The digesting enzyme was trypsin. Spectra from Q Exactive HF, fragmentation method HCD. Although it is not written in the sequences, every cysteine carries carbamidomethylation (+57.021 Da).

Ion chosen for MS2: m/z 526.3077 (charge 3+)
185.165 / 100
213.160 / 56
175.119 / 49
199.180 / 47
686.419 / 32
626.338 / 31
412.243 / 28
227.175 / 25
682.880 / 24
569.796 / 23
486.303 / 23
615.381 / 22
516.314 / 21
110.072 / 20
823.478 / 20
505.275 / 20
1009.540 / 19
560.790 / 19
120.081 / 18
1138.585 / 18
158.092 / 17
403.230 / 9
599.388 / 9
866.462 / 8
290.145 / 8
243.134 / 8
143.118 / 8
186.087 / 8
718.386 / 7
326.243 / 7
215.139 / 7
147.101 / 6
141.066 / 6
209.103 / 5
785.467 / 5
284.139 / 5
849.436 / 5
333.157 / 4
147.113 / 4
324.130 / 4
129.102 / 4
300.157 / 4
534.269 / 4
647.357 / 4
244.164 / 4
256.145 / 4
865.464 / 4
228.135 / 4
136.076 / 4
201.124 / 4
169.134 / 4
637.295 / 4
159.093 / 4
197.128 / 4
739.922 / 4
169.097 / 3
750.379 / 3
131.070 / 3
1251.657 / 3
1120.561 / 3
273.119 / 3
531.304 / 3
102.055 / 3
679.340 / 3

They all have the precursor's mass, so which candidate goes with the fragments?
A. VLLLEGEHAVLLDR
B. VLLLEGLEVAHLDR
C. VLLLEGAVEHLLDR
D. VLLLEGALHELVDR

A - VLLLEGEHAVLLDR.

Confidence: confident, 99%
Peak identities: {"y1": 175.119, "y2": 290.145, "y3": 403.230, "y4": 516.314, "y5": 615.381, "y6": 686.419, "y7": 823.478, "y7 2+": 412.243, "y9": 1009.540, "y9 2+": 505.275, "y10": 1138.585, "y10 2+": 569.796, "y11": 1251.657, "y11 2+": 626.338, "y12 2+": 682.880, "b2": 213.160, "b3": 326.243, "b10 2+": 531.304, "y1-NH3": 158.092, "y2-NH3": 273.119, "y10-H2O 2+": 560.790, "a2": 185.165, "LL-CO internal": 199.180, "HA internal": 209.103, "LE-CO internal": 215.139, "LL internal": 227.175, "LE internal": 243.134, "LEG internal": 300.157, "GEH internal": 324.130, "Imm-E": 102.055, "Imm-H": 110.072}